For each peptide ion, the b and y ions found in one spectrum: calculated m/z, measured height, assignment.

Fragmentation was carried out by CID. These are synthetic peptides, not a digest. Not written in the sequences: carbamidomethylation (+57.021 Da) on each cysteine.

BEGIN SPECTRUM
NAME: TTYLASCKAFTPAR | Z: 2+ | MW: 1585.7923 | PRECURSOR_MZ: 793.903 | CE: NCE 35
#mz	INTENSITY	annotation
246.16	3.1	y2
343.21	50.7	y3
366.17	14.3	b3
444.26	43.9	y4
463.23	12.1	b8++
475.75	13.6	y8++
479.25	6.1	b4
519.26	19.3	y9++
550.29	3.8	b5
554.78	39.8	y10++
572.28	7.0	b10++
591.32	71.7	y5
611.32	53.8	y11++
622.80	8.4	b11++
637.32	7.1	b6
662.36	80.2	y6
671.33	0.7	b12++
692.86	100.0	y12++
706.85	6.4	b13++
743.38	80.1	y13++
790.46	7.1	y7
925.44	22.2	b8
950.49	34.5	y8
996.48	17.7	b9
1037.52	92.4	y9
1108.56	74.1	y10
1143.55	22.0	b10
1221.64	23.0	y11
1244.60	22.7	b11
1341.65	3.1	b12
1384.70	4.4	y12
1412.69	8.2	b13
END SPECTRUM

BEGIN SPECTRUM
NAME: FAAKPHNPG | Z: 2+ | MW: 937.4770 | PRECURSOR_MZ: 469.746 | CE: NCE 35
#mz	INTENSITY	annotation
173.09	62.0	y2
219.11	13.4	b2
261.13	7.3	y5++
287.14	20.0	y3
290.15	5.4	b3
325.17	8.4	y6++
326.68	1.7	b6++
360.69	38.4	y7++
383.70	72.7	b7++
396.21	9.4	y8++
418.24	5.2	b4
424.19	22.5	y4
432.23	37.5	b8++
515.30	13.4	b5
521.25	21.3	y5
649.34	7.7	y6
652.36	22.1	b6
720.38	39.0	y7
766.40	100.0	b7
END SPECTRUM

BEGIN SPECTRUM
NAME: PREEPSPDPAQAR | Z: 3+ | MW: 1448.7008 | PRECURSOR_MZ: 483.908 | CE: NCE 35
#mz	INTENSITY	annotation
175.12	0.5	y1
223.13	0.1	y4++
246.16	0.7	y2
254.16	0.6	b2
256.63	0.1	b4++
271.66	27.0	y5++
305.15	3.0	b5++
329.17	0.2	y6++
348.67	24.1	b6++
374.21	3.8	y3
377.70	100.0	y7++
383.20	0.9	b3
397.20	5.2	b7++
421.21	0.7	y8++
445.25	11.4	y4
454.71	61.5	b8++
469.74	2.5	y9++
503.24	1.2	b9++
512.25	3.3	b4
538.75	1.8	b10++
542.30	42.6	y5
598.78	0.1	y11++
602.78	0.9	b11++
609.30	0.6	b5
657.33	5.1	y6
676.83	0.4	y12++
696.33	53.7	b6
754.38	13.0	y7
793.38	0.2	b7
841.42	0.4	y8
908.41	8.9	b8
938.47	0.1	y9
END SPECTRUM

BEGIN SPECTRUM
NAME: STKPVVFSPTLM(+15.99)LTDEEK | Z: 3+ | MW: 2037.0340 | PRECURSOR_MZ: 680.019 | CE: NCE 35
#mz	INTENSITY	annotation
203.10	0.3	y3++
257.16	0.2	b5++
276.16	5.3	y2
306.69	0.1	b6++
311.14	0.8	y5++
317.18	3.2	b3
367.68	1.2	y6++
380.22	3.2	b7++
405.20	6.5	y3
423.74	19.2	b8++
441.20	6.3	y7++
472.27	2.5	b9++
497.74	12.6	y8++
513.30	8.2	b5
520.22	27.3	y4
522.79	8.1	b10++
548.27	1.2	y9++
579.33	17.4	b11++
596.79	100.0	y10++
612.37	23.3	b6
621.27	39.2	y5
640.31	31.7	y11++
652.85	33.3	b12++
709.39	5.7	b13++
713.84	6.7	y12++
734.36	28.6	y6
759.44	41.6	b7
759.92	41.6	b14++
763.38	4.0	y13++
812.91	0.9	y14++
817.43	16.2	b15++
846.47	64.2	b8
861.44	8.5	y15++
881.39	38.2	y7
925.48	1.1	y16++
943.52	1.7	b9
946.47	24.0	b17++
976.01	0.8	y17++
994.48	10.6	y8
1044.57	5.5	b10
1095.52	4.8	y9
1157.66	3.7	b11
1192.58	13.9	y10
1279.61	2.8	y11
1304.69	0.3	b12
END SPECTRUM

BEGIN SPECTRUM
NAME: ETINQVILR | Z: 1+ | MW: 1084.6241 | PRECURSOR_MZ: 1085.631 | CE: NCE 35
#mz	INTENSITY	annotation
344.18	0.2	b3
401.29	3.2	y3
458.22	2.6	b4
500.36	6.2	y4
586.28	5.0	b5
628.41	7.9	y5
685.35	10.3	b6
742.46	6.0	y6
798.44	10.4	b7
855.54	7.0	y7
911.52	3.4	b8
956.59	100.0	y8
END SPECTRUM